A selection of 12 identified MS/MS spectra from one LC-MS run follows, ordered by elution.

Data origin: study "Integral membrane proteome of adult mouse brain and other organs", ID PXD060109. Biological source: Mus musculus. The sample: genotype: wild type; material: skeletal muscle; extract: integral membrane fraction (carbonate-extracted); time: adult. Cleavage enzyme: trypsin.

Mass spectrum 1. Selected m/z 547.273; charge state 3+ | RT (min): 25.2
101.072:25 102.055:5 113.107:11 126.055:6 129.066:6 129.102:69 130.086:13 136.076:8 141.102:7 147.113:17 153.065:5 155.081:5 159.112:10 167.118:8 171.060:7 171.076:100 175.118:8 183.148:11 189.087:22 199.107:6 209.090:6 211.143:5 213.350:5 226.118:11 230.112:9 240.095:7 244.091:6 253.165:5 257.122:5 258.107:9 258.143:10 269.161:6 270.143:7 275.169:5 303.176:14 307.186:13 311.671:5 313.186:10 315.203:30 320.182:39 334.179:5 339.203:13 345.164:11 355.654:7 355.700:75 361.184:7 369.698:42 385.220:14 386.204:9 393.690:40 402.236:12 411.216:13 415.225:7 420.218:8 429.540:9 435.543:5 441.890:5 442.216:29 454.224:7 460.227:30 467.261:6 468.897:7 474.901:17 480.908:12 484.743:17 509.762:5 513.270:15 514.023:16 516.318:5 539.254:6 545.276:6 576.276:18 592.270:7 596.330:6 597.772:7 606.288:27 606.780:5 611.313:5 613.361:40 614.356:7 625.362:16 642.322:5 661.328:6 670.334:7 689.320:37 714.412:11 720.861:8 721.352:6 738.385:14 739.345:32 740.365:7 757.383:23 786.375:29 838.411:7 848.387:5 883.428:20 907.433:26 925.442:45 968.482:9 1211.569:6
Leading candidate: KASGPSTQPPPSSDGAR
Chance of being right: 90%
Modified residues: none
Chemical formula: C67H110N22O26
Explained intensity: 18%
Neutral mass: 1638.797 Da
Assignments: 393.690 y8^2; 689.320 y7; 786.375 y8; 442.216 y9^2; 101.072 immonium Q; 757.383 b8; 883.428 y9; 303.176 y3; 345.164 y7^2; 175.118 y1; 270.143 b3-NH3; 592.270 y6; 269.161 b3-H2O; 611.313 b7-H2O

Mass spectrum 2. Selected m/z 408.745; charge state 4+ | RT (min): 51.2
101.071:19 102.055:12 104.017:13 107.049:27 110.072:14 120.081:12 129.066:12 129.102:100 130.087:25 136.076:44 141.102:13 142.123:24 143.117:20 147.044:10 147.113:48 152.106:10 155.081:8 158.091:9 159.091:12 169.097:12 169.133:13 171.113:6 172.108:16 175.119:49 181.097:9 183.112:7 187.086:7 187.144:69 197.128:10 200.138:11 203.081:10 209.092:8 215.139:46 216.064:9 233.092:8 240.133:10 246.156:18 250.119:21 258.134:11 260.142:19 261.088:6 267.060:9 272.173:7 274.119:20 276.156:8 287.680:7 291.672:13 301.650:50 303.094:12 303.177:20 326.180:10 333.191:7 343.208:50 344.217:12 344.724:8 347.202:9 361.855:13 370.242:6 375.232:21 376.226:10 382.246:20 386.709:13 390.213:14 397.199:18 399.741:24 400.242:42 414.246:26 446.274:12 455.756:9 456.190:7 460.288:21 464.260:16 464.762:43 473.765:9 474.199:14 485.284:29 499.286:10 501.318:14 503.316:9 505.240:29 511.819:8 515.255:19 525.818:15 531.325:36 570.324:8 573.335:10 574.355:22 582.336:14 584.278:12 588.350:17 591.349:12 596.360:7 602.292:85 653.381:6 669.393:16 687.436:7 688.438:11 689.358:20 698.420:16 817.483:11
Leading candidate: GLKAEAVKGPVPAAPAR
Chance of being right: 99%
Modified residues: none
Chemical formula: C73H126N22O20
Explained intensity: 19%
Neutral mass: 1630.951 Da
Assignments: 343.208 y3; 175.119 y1; 485.284 y5; 414.246 y4; 143.117 a2; 246.156 y2; 669.393 b7; 172.108 y3^2; 525.818 b11^2; 582.336 y6; 141.102 b3-H2O^2; 291.672 y6^2; 102.055 immonium E; 326.180 y3-NH3; 499.286 b5; 158.091 y1-NH3; 570.324 b6; 171.113 b2; 370.242 b4

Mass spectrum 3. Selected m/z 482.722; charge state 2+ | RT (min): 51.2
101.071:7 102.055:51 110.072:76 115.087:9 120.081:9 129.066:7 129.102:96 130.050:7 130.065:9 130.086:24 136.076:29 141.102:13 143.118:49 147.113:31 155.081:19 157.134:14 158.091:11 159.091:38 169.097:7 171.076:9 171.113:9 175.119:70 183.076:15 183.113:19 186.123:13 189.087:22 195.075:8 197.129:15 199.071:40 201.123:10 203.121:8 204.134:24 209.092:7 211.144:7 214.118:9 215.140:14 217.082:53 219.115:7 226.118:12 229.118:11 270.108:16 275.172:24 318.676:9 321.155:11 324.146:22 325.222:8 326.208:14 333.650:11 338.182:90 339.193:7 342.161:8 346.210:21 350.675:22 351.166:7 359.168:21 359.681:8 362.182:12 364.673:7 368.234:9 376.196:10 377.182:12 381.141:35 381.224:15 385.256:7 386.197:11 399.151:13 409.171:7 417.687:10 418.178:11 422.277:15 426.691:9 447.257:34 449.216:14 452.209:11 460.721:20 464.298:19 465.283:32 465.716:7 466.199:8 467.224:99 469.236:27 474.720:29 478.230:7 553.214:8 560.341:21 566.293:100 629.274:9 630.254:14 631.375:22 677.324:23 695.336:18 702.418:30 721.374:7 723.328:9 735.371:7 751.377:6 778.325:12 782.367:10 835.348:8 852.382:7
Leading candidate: (pyro)-QASEVEYR
Chance of being right: 99%
Modified residues: cyclisation to pyroglutamate on the N-terminus
Chemical formula: C41H61N11O16
Explained intensity: 32%
Neutral mass: 963.429 Da
Assignments: 566.293 y4; 467.224 y3; 338.182 y2; 175.119 y1; 102.055 immonium E; 381.141 b4-H2O; 136.076 immonium Y; 677.324 y5-H2O; 155.081 a2; 695.336 y5; 270.108 b3; 183.076 b2; 449.216 y3-H2O; 399.151 b4; 321.155 y2-NH3; 158.091 y1-NH3; 782.367 y6; 101.071 immonium Q

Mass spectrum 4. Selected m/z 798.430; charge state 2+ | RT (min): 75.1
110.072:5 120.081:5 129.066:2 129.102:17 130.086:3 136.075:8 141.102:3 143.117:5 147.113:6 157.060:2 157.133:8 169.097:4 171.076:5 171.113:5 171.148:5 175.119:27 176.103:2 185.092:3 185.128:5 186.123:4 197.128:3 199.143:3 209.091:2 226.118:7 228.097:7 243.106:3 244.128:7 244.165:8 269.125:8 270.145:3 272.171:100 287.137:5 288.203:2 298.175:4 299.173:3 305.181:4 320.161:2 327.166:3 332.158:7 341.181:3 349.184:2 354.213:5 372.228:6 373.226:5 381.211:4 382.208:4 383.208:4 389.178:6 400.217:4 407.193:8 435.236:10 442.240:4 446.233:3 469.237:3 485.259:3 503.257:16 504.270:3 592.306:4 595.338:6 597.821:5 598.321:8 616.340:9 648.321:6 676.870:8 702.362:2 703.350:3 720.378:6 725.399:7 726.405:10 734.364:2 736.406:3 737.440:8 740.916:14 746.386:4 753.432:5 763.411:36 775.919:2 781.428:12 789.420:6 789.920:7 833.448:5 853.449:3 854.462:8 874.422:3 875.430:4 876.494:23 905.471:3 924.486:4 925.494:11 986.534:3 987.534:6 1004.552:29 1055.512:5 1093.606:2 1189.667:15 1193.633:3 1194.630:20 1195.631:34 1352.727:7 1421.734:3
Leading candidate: TLDAYRLYLQSPR
Chance of being right: 85%
Modified residues: none
Chemical formula: C72H114N20O21
Explained intensity: 30%
Neutral mass: 1594.845 Da
Assignments: 272.171 y2; 763.411 y6; 175.119 y1; 876.494 y7; 136.075 immonium Y; 789.920 precursor-NH3^2; 789.420 precursor-H2O^2; 833.448 b7; 746.386 y6-NH3; 382.208 y6^2; 197.128 b2-H2O; 703.350 b6-NH3; 1421.734 b12; 702.362 b6-H2O

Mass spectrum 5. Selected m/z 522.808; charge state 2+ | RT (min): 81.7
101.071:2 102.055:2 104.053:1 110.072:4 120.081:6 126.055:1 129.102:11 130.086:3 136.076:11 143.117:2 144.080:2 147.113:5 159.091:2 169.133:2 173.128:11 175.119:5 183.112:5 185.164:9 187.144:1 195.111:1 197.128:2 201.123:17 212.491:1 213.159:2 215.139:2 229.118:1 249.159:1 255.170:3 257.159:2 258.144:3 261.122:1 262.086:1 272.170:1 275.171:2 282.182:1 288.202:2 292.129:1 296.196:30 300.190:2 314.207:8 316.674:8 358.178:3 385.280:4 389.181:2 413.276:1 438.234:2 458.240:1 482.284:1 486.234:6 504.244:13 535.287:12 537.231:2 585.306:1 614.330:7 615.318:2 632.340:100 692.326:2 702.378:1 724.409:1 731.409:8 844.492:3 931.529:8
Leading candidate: ISLVPPYQK
Chance of being right: 99%
Modified residues: none
Chemical formula: C50H81N11O13
Explained intensity: 81%
Neutral mass: 1043.601 Da
Assignments: 632.340 y5; 296.196 b3-H2O; 201.123 b2; 535.287 y4; 129.102 y1-H2O; 136.076 immonium Y; 173.128 a2; 185.164 LV-CO internal; 731.409 y6; 314.207 b3; 316.674 y5^2; 931.529 y8; 486.234 PPYQ internal; 147.113 y1; 183.112 b2-H2O; 385.280 a4; 358.178 PPY internal; 258.144 y2-NH3; 130.086 y1-NH3; 844.492 y7; 213.159 LV internal; 197.128 VP internal; 300.190 SLV internal; 169.133 VP-CO internal; 389.181 PYQ internal; 257.159 y2-H2O; 101.071 immonium Q; 438.234 y3; 615.318 y5-NH3; 275.171 y2; 292.129 YQ internal; 413.276 b4; 282.182 SLV-H2O internal; 195.111 PP internal; 261.122 PY internal

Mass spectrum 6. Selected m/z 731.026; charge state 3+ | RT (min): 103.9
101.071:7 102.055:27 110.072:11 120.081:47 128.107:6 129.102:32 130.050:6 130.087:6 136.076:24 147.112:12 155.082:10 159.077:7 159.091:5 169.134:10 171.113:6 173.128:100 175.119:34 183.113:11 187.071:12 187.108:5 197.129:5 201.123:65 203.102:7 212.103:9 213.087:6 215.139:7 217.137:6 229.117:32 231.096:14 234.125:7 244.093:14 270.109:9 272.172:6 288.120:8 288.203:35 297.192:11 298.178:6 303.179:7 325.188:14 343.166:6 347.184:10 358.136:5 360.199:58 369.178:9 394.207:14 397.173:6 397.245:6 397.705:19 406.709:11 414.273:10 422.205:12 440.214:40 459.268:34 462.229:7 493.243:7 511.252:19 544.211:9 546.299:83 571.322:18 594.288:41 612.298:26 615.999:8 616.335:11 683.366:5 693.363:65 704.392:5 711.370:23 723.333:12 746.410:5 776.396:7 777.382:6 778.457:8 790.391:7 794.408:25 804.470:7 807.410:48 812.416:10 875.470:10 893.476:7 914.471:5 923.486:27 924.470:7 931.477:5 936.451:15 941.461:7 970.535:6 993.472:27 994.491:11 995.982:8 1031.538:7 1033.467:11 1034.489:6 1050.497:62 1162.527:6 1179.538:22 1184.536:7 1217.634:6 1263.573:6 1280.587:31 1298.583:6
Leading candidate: SLPGGLDATVTEGGENFSVGQR
Chance of being right: 99%
Modified residues: none
Chemical formula: C92H147N27O35
Explained intensity: 65%
Neutral mass: 2190.056 Da
Assignments: 173.128 a2; 546.299 y5; 693.363 y6; 201.123 b2; 1050.497 y10; 360.199 y3; 807.410 y7; 120.081 immonium F; 440.214 PGGLD internal; 175.119 y1; 459.268 y4; 229.117 LD internal; 1280.587 y12; 102.055 immonium E; 993.472 y9; 794.408 b9-H2O; 711.370 b8; 1179.538 y11; 511.252 PGGLDA internal; 936.451 y8; 325.188 LPGG internal; 231.096 TE internal; 394.207 b5-H2O; 244.093 EN internal; 187.071 DA internal; 1033.467 y10-NH3; 183.113 b2-H2O; 347.184 y6^2; 812.416 b9; 155.082 PG internal; 270.109 DAT-H2O internal; 212.103 PGG internal; 288.120 DAT internal; 995.982 y20^2; 101.071 immonium Q; 203.102 TE-CO internal; 790.391 y7-NH3; 159.077 DA-CO internal; 303.179 y2; 893.476 b10-H2O; 298.178 b3; 213.087 TE-H2O internal; 171.113 GL internal; 358.136 GGEN internal; 187.108 SV internal

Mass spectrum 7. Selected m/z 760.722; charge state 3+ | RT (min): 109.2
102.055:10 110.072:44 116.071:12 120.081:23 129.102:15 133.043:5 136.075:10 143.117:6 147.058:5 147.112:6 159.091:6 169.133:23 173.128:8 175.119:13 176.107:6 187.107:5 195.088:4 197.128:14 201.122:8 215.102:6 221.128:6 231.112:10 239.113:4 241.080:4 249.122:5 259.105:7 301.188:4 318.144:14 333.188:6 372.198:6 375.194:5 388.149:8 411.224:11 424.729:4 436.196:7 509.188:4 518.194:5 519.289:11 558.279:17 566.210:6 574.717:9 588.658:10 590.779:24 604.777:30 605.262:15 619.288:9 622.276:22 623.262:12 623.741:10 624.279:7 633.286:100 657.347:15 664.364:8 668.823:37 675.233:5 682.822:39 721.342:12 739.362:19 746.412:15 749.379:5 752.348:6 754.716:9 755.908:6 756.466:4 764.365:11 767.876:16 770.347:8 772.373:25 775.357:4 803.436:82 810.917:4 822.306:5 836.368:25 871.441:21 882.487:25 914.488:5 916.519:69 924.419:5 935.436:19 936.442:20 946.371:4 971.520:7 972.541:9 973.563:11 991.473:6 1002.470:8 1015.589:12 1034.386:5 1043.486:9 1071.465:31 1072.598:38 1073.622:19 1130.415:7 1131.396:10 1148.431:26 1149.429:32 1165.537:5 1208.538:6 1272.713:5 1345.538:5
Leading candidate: (pyro)-QFEEPRPGFHGVLGINSVTGR
Chance of being right: 99%
Modified residues: cyclisation to pyroglutamate on the N-terminus
Chemical formula: C102H154N30O30
Explained intensity: 46%
Neutral mass: 2279.144 Da
Assignments: 633.286 b11^2; 803.436 y8; 916.519 y9; 110.072 immonium H; 682.822 b12^2; 1072.598 y11; 604.777 b10^2; 882.487 y17^2; 120.081 immonium F; 739.362 b13^2; 767.876 b14^2; 746.412 y7; 175.119 y1; 1015.589 y10; 519.289 y5; 102.055 immonium E; 231.112 a2; 754.716 precursor-H2O^3; 201.122 VT internal; 770.347 b6; 173.128 VT-CO internal; 388.149 b3; 624.279 b11-H2O^2; 259.105 b2; 1208.538 b10; 333.188 y3; 755.908 y15^2; 924.419 b8; 187.107 SV internal; 195.088 HG internal
Probable co-eluting peptide: NPDFHGYDSDPVVDVWNM(ox)R (3+, m/z 760.33): 436.196 y3; 622.276 y4; 721.342 y5; 836.368 y6; 935.436 y7; 946.371 b8; 1148.431 b10

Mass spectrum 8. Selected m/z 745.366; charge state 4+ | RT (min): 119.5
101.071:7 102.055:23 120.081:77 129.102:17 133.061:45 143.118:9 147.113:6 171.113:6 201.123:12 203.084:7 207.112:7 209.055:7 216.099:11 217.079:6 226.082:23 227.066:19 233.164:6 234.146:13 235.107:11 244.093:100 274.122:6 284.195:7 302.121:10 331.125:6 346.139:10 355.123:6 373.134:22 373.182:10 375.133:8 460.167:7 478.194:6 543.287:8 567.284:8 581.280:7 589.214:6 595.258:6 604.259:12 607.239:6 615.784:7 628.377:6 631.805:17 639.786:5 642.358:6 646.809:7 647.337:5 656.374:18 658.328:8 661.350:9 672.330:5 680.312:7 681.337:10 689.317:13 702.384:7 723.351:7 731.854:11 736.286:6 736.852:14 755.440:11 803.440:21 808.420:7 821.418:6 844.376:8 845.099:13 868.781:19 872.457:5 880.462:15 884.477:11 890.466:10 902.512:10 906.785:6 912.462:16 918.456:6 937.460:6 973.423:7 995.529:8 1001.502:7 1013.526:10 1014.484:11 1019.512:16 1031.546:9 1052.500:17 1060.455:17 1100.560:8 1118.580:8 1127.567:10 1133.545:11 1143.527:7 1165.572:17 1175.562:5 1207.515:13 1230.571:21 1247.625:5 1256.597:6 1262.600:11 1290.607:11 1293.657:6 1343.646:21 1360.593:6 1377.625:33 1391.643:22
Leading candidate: DQMAATEQDKTPLQQKLDEFGEQLSK
Chance of being right: 99%
Modified residues: none
Chemical formula: C126H204N34O47S
Explained intensity: 40%
Neutral mass: 2977.435 Da
Assignments: 244.093 b2; 120.081 immonium F; 226.082 b2-H2O; 102.055 immonium E; 373.134 EQD internal; 227.066 b2-NH3; 868.781 y23^3; 129.102 y1-H2O; 1052.500 y9; 1165.572 y10; 912.462 y24^3; 880.462 y15^2; 845.099 y22^3; 234.146 y2; 216.099 a2; 681.337 b18^3; 661.350 y6; 375.133 b3; 808.420 y7; 101.071 immonium Q; 274.122 MAA internal; 821.418 y21^3; 147.113 y1; 1293.657 y11; 937.460 y8; 355.123 EQD-H2O internal; 647.337 y11^2

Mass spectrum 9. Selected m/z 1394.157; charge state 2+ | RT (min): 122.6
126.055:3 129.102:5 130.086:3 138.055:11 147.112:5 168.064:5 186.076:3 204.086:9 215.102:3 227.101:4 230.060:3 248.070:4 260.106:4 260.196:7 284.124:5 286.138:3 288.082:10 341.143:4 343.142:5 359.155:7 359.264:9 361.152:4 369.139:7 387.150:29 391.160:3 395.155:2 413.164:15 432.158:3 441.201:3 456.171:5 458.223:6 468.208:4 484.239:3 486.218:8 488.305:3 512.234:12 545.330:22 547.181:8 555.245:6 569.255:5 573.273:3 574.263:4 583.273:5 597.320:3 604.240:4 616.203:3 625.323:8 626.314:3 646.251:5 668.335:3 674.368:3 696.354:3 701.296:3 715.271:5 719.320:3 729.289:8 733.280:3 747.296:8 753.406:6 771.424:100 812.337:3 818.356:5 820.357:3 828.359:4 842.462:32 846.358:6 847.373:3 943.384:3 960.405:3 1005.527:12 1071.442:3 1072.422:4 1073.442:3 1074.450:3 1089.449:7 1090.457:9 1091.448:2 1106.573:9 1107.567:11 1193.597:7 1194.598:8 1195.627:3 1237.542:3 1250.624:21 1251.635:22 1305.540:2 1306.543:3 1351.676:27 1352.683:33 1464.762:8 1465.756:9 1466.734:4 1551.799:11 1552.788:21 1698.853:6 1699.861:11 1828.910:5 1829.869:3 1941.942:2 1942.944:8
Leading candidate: VDGDVC(cam)SLNEFSITGSTYAPEGEVLK
Chance of being right: 99%
Modified residues: carbamidomethylation on C6
Chemical formula: C120H187N29O45S
Explained intensity: 73%
Neutral mass: 2786.299 Da
Assignments: 771.424 y7; 1352.683 y13 M+1; 842.462 y8; 387.150 b4; 1351.676 y13; 545.330 y5; 1251.635 y12 M+1; 1250.624 y12; 413.164 PEGE internal; 512.234 PEGEV internal; 1005.527 y9; 1699.861 y16 M+1; 1551.799 y15; 288.082 DGD internal; 1465.756 y14 M+1; 359.264 y3; 1090.457 b10 M+1; 1106.573 y10; 1194.598 y11 M+1; 1464.762 y14; 486.218 b5; 1089.449 b10; 1193.597 y11; 260.196 y2; 369.139 b4-H2O; 359.155 a4; 458.223 a5; 753.406 y7-H2O; 1698.853 y16; 846.358 b8; 147.112 y1; 129.102 y1-H2O; 715.271 b7-H2O; 646.251 b6; 343.142 C(cam)SL-H2O internal; 284.124 PEG internal; 260.106 VC(cam) internal; 828.359 b8-H2O; 1072.422 b10-NH3; 248.070 C(cam)S internal; 227.101 PE internal; 361.152 C(cam)SL internal; 468.208 b5-H2O; 130.086 y1-NH3; 960.405 b9; 1071.442 b10-H2O; 286.138 GEV internal; 230.060 C(cam)S-H2O internal; 488.305 y4; 674.368 y6; 1306.543 b12-NH3; 733.280 b7; 215.102 b2; 391.160 NEF internal; 943.384 b9-NH3; 1941.942 y18; 1305.540 b12-H2O

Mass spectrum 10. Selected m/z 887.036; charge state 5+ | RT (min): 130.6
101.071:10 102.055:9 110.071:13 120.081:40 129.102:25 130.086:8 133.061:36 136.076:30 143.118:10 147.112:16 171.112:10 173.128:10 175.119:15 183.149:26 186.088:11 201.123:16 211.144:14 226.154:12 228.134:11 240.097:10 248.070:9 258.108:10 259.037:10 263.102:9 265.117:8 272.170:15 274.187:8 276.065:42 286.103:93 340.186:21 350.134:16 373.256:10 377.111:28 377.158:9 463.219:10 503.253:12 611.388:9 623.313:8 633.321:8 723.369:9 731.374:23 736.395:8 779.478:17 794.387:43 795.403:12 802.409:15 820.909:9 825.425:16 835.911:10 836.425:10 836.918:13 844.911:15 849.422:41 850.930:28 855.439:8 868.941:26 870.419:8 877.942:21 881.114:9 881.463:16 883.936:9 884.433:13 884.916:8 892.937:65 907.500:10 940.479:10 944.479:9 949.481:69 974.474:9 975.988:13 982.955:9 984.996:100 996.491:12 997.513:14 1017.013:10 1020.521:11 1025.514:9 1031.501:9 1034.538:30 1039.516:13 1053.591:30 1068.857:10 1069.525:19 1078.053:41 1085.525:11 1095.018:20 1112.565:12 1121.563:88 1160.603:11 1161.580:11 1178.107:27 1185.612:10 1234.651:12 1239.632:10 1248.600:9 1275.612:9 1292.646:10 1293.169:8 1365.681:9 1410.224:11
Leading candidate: DC(cam)TPIEYPKPDGQISFDLLSSVALSGTNHEHDQPAHLTLK
Chance of being right: 90%
Modified residues: carbamidomethylation on C2
Chemical formula: C194H300N52O65S
Explained intensity: 55%
Neutral mass: 4430.144 Da
Assignments: 984.996 y18^2; 1121.563 y21^2; 949.481 y17^2; 892.937 y16^2; 276.065 b2; 1078.053 y20^2; 849.422 y15^2; 120.081 immonium F; 136.076 immonium Y; 1034.538 y19^2; 377.111 b3; 1178.107 y22^2; 183.149 PI-CO internal; 129.102 y1-H2O; 340.186 PIE internal; 1069.525 y20-NH3^2; 779.478 y7; 201.123 IS internal; 350.134 SFD internal; 147.112 y1; 211.144 PI internal; 110.071 immonium H; 884.433 y16-H2O^2 M+1; 975.988 y18-H2O^2; 1112.565 y21-H2O^2; 226.154 PK internal; 1234.651 y23^2; 503.253 PIEY internal; 186.088 GQ internal; 101.071 immonium Q; 143.118 VA-CO internal; 173.128 IS-CO internal; 171.112 VA internal; 940.479 y17-H2O^2; 463.219 ISFD internal; 248.070 a2; 102.055 immonium E; 820.909 y14^2; 263.102 FD internal; 611.388 y5; 883.936 y16-H2O^2; 130.086 y1-NH3; 623.313 PKPDGQ internal; 633.321 y17^3

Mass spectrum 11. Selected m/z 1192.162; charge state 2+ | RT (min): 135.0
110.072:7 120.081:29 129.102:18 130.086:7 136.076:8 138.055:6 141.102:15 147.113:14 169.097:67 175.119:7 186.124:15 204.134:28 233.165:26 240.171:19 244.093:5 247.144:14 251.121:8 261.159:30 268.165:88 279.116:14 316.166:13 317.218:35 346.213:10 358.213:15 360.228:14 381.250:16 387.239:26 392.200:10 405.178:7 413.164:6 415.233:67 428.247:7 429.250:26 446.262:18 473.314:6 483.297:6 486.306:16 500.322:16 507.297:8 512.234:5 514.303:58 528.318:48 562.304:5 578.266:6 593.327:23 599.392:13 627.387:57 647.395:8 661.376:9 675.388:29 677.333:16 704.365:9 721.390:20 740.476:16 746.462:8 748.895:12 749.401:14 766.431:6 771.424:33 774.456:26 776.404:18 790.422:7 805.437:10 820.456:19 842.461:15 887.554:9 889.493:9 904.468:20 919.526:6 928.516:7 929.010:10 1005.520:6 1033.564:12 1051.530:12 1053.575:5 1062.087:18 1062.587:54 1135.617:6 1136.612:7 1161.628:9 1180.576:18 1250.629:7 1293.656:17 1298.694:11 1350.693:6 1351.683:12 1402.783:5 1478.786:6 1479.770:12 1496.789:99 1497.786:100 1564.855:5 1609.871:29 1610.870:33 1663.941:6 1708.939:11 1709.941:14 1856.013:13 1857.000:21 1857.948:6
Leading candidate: LFPAVFVLPTHQNVVQFELGK
Chance of being right: 99%
Modified residues: none
Chemical formula: C115H175N27O28
Explained intensity: 68%
Neutral mass: 2382.309 Da
Assignments: 1497.786 y13 M+1; 1496.789 y13; 268.165 PAV internal; 415.233 FPAV internal; 514.303 PAVFV internal; 627.387 PAVFVL internal; 528.318 b5; 317.218 y3; 1610.870 y14 M+1; 261.159 b2; 675.388 b6; 1609.871 y14; 120.081 immonium F; 204.134 y2; 429.250 b4; 774.456 b7; 233.165 a2; 593.327 y5; 721.390 y6; 820.456 y7; 1062.087 y19^2; 446.262 y4; 129.102 y1-H2O; 677.333 PTHQNV internal; 500.322 a5; 358.213 b3; 186.124 y2-H2O; 360.228 FVL internal; 147.113 y1; 1709.941 y15 M+1; 749.401 y13^2 M+1; 1856.013 y16; 316.166 FPA internal; 1033.564 y9; 748.895 y13^2; 1479.770 y13-NH3; 1298.694 y11; 1708.939 y15; 929.010 y16^2 M+1; 346.213 VFV internal; 805.437 y14^2; 1161.628 y10; 704.365 y6-NH3; 647.395 a6; 746.462 a7; 928.516 y16^2; 405.178 QFE internal; 428.247 y4-H2O; 130.086 y1-NH3; 110.072 immonium H; 1135.617 y20^2; 578.266 PTHQN internal; 919.526 y8; 1478.786 y13-H2O; 1053.575 y19-NH3^2

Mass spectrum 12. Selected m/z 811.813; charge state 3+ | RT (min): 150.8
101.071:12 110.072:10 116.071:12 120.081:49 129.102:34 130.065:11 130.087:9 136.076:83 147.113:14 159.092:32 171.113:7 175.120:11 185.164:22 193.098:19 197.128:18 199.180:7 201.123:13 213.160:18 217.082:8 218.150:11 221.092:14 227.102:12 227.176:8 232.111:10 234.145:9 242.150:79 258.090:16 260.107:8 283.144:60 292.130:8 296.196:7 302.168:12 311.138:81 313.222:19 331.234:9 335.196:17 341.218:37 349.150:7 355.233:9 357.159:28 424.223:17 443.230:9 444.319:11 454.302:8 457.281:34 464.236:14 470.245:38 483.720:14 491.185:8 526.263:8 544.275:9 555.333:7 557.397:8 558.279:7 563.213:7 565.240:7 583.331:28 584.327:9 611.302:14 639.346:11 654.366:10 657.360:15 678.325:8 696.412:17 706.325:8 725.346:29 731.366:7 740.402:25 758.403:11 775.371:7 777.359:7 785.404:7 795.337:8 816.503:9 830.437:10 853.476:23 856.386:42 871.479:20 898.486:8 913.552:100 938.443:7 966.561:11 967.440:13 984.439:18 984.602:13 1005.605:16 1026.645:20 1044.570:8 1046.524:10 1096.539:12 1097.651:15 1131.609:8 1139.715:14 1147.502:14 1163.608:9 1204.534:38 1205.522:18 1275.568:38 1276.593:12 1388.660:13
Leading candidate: FYLPPTFTLTLLLPC(cam)VIILAK
Chance of being right: 99%
Modified residues: carbamidomethylation on C15
Chemical formula: C121H193N23O27S
Explained intensity: 43%
Neutral mass: 2432.417 Da
Assignments: 913.552 y8; 136.076 immonium Y; 311.138 b2; 283.144 a2; 120.081 immonium F; 470.245 LPC(cam)V internal; 457.281 y8^2; 129.102 y1-H2O; 357.159 PC(cam)V internal; 583.331 PC(cam)VII internal; 1026.645 y9; 313.222 y3-H2O; 696.412 PC(cam)VIIL internal; 424.223 b3; 1005.605 y18^2; 657.360 PPTFTL internal; 1139.715 y10; 147.113 y1; 201.123 y2-NH3; 218.150 y2; 444.319 y4; 130.087 y1-NH3; 544.275 PPTFT internal; 443.230 PPTF internal; 1163.608 b10-H2O; 331.234 y3; 816.503 y7; 557.397 y5
Probable co-eluting peptide: GALVLGYEGWLAGYQMNFETSK (3+, m/z 812.06): 234.145 y2; 242.150 b3; 341.218 b4; 454.302 b5; 464.236 y4; 611.302 y5; 725.346 y6; 856.386 y7; 984.439 y8; 1046.524 b10; 1147.502 y9; 1204.534 y10; 1275.568 y11; 1388.660 y12